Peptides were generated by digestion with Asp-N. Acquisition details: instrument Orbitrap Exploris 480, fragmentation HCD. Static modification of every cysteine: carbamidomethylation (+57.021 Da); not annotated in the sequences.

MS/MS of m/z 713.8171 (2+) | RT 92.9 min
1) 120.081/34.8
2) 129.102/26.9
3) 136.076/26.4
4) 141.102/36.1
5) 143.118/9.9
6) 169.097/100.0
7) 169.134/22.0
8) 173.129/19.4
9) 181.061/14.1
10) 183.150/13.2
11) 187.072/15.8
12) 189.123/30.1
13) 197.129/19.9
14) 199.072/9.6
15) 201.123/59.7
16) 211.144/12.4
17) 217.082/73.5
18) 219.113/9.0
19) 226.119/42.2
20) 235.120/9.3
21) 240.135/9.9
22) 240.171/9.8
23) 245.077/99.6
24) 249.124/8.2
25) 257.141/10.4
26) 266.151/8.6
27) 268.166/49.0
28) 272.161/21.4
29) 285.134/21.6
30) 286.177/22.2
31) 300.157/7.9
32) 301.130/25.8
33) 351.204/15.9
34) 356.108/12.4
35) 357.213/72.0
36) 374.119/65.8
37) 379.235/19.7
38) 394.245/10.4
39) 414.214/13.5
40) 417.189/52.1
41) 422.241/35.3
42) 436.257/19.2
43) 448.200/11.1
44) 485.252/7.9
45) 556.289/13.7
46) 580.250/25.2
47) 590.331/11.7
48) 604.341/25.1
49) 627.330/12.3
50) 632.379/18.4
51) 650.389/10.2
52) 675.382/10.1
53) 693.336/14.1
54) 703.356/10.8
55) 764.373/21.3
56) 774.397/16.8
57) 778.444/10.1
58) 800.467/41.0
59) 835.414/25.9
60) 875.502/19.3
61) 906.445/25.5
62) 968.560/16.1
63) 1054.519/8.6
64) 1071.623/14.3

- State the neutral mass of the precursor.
  A neutral mass of 1425.620 Da follows from (m/z − 1.00728) × 2.

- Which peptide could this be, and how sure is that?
  DEEFAAALYHFN, firm

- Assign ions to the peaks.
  {"imm F": 120.08, "imm Y": 136.08, "a2": 217.08, "b2": 245.08, "b3-H2O": 356.11, "b3": 374.12, "int LYH": 414.21, "y3": 417.19, "int YHF": 448.20, "int ALYH": 485.25, "y4": 580.25, "y5": 693.34, "y6": 764.37, "y7": 835.41, "y8": 906.45}

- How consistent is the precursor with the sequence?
  A theoretical m/z of 713.8173 puts the error at -0.3 ppm.

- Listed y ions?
  y3, y4, y5, y6, y7 and y8.

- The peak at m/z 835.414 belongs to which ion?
  Peak m/z 835.414 -> y7: the last 7 residues (AALYHFN), charge 1+.

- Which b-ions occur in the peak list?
  b2 and b3.